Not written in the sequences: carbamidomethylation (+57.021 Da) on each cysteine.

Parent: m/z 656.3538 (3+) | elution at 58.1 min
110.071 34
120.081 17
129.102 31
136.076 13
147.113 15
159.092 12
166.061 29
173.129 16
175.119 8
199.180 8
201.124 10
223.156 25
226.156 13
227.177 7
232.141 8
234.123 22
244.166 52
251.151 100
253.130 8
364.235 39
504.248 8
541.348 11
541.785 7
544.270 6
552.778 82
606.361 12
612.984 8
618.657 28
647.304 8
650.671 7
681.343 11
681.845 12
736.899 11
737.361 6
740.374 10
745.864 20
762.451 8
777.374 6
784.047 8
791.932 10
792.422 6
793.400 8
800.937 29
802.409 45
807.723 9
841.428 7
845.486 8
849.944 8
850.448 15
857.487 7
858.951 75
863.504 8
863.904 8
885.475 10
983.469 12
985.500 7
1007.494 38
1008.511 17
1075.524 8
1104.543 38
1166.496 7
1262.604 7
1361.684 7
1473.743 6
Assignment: unknown

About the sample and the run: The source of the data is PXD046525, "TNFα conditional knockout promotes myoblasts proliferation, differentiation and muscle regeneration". Source species: Mus musculus. The peptides result from digestion with trypsin. How were the spectra acquired? On Orbitrap Exploris 480, using HCD.